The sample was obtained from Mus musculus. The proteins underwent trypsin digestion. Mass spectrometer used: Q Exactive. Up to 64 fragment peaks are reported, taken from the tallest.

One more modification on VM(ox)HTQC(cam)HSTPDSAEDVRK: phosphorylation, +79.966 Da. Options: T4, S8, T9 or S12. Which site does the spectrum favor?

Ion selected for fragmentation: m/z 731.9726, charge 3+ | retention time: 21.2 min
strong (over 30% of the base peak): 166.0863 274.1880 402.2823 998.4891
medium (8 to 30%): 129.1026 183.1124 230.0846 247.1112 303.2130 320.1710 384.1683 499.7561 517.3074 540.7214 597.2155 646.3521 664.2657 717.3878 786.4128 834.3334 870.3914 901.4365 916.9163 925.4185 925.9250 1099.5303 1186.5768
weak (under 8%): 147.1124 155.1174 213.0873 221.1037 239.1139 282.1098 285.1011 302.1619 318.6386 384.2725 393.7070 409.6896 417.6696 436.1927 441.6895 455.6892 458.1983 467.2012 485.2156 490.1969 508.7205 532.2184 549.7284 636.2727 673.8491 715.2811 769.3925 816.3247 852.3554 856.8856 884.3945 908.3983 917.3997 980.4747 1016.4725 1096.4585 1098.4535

The site of modification is S12; the peptide is VM(ox)HTQC(cam)HSTPDS(ph)AEDVRK. With the modification on S12 there is a fit to b9(2+) at 549.7284, y7 at 884.3945 and y9 at 1096.4585; with it on T9 there is not. The modification must be on S12, not on S8, to fit b9(2+) at 549.7284, y7 at 884.3945 and y9 at 1096.4585. Supporting ion data: b7(2+) at 455.6892, y7 at 884.3945 and y9 at 1096.4585. Fit: S12, not T4.

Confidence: firm
Ion assignments:
402.2823 y3
998.4891 y9-H3PO4
786.4128 y7-H3PO4
499.7561 y9-H3PO4(2+)
247.1112 b2
717.3878 y6
129.1026 y1-H2O
925.9250 y16-H3PO4(2+)+i
1186.5768 y11-H3PO4
1099.5303 y10-H3PO4
320.1710 b3-CH4SO
517.3074 y4
540.7214 b9-H2O(2+)
901.4365 y8-H3PO4
925.4185 y16-H3PO4(2+)
183.1124 b2-CH4SO
303.2130 y2
384.1683 b3
646.3521 y5
239.1139 internal HT
455.6892 b7(2+)
856.8856 y15-H3PO4(2+)
1096.4585 y9
884.3945 y7
213.0873 internal PD
384.2725 y3-H2O
285.1011 internal M(ox)H
393.7070 y7-H3PO4(2+)
549.7284 b9(2+)
1098.4535 b9
490.1969 b8-H2O(2+)
485.2156 b4
147.1124 y1
221.1037 internal HT-H2O
467.2012 b4-H2O